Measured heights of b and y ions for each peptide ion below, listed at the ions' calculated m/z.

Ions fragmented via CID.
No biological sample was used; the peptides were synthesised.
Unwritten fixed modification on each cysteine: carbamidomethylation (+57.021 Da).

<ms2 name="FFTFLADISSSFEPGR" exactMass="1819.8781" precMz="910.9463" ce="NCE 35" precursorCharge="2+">
<mz>779.368 866.400 1042.524 1492.699 1165.548 979.484 1094.511 692.336 955.492 329.193 842.408 727.381 656.344 605.304 763.878 1129.556 458.236 1278.632 1363.657 543.260 396.192 1216.589 1526.749 490.246 837.412 1425.701 433.704 713.354 583.278 639.820 1589.752 1646.774</mz>
<rel>10000 9102 5298 4700 3101 3000 3000 2700 2400 2100 1801 1400 1200 1100 900 900 800 700 700 500 400 400 400 300 300 300 200 200 100 100 100 100</rel>
<label>"y7" "y8" "b9" "b13" "y11" "y9" "y10" "y6" "b8" "y3" "b7" "b6" "b5" "y5" "y14++" "b10" "y4" "y12" "b12" "b4" "b3" "b11" "y14" "y9++" "y15++" "y13" "y8++" "y13++" "y11++" "y12++" "b14" "b15"</label>
</ms2>

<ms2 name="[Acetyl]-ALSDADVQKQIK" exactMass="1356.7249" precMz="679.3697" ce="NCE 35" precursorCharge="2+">
<mz>465.274 743.477 622.846 858.504 566.304 644.409 615.262 929.541 1131.600 516.350 714.330 1211.627 314.171 522.788 1044.568 227.139 500.235 1098.543 260.197 388.255 372.242 429.198 606.317 970.484 429.756 549.775 485.746 842.389</mz>
<rel>10000 9600 9199 7900 7598 7300 5801 5498 4099 3101 3000 2900 2800 2600 2400 2300 2200 2100 1801 1700 1400 1400 1400 800 400 400 300 300</rel>
<label>"y8++" "y6" "y11++" "y7" "y10++" "y5" "b6" "y8" "y10" "y4" "b7" "b11" "b3" "y9++" "y9" "b2" "b5" "b10" "y2" "y3" "y6++" "b4" "b11++" "b9" "y7++" "b10++" "b9++" "b8"</label>
</ms2>

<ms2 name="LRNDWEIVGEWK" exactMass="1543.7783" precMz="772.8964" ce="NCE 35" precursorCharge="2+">
<mz>1212.601 1026.537 499.262 1046.531 333.192 927.468 519.256 814.384 618.325 731.409 1398.680 1083.558 685.342 699.844 542.283 716.354 1275.600 270.192 860.451 513.772 384.235 462.235 606.804 464.238 638.304 1161.557 366.208 523.769</mz>
<rel>10000 5898 4600 4299 3501 3401 3101 2800 2300 2300 2000 1500 1000 800 600 600 600 500 500 400 300 300 300 200 200 200 100 100</rel>
<label>"b10" "b8" "b4" "y8" "y2" "b7" "y4" "b6" "y5" "y6" "b11" "b9" "b5" "b11++" "b9++" "y11++" "y10" "b2" "y7" "b8++" "b3" "y3" "b10++" "b7++" "y10++" "y9" "y6++" "y8++"</label>
</ms2>

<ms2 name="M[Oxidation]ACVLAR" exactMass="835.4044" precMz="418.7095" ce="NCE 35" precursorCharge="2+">
<mz>618.339 458.309 359.240 246.156 219.080 379.110 478.179 591.263 175.119 689.376 309.673 662.300</mz>
<rel>10000 4700 4399 3401 3000 2800 1400 1300 1200 1100 1000 1000</rel>
<label>"y5" "y4" "y3" "y2" "b2" "b3" "b4" "b5" "y1" "y6" "y5++" "b6"</label>
</ms2>

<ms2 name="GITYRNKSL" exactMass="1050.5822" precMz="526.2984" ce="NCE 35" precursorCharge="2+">
<mz>461.272 441.246 833.463 881.484 780.436 219.134 417.235 617.373 497.788 591.325 705.368 171.113 272.160 390.722 347.229 435.224</mz>
<rel>10000 6699 4900 3301 1600 1500 1000 900 800 800 800 700 600 600 300 200</rel>
<label>"y4" "y7++" "b7" "y7" "y6" "y2" "b7++" "y5" "y8++" "b5" "b6" "b2" "b3" "y6++" "y3" "b4"</label>
</ms2>

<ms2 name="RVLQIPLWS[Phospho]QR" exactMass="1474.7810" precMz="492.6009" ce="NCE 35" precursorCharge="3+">
<mz>433.700 610.404 866.392 497.319 354.232 385.173 656.255 305.705 410.774 470.176 503.813 328.631 249.163 769.339 369.261 820.540 303.178</mz>
<rel>10000 6802 2300 2100 2000 1300 1300 1200 1100 800 600 500 400 400 300 300 200</rel>
<label>"y6++" "b5" "y6" "b4" "b6++" "y5++" "y4" "b5++" "b7++" "y3" "b8++" "y4++" "b4++" "y5" "b3" "b7" "y2"</label>
</ms2>

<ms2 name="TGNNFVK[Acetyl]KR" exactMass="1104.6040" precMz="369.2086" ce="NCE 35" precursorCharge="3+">
<mz>502.785 474.275 159.076 417.253 360.232 473.319 286.698 466.253 237.163 534.231</mz>
<rel>10000 5098 700 700 400 400 200 200 100 100</rel>
<label>"y8++" "y7++" "b2" "y6++" "y5++" "y3" "y4++" "b8++" "y3++" "b5"</label>
</ms2>

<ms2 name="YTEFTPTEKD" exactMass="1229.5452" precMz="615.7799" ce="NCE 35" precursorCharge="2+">
<mz>966.441 589.283 690.330 837.399 265.118 642.277 541.229 394.161 549.261 483.724 969.420 262.140 1067.489 534.248 391.182 492.230 739.330 840.377 1097.515</mz>
<rel>10000 9502 6899 6401 3501 2400 2300 1600 1300 1200 1200 1000 1000 600 400 400 200 200 200</rel>
<label>"y8" "y5" "y6" "y7" "b2" "b5" "b4" "b3" "b9++" "y8++" "b8" "y2" "y9" "y9++" "y3" "y4" "b6" "b7" "b9"</label>
</ms2>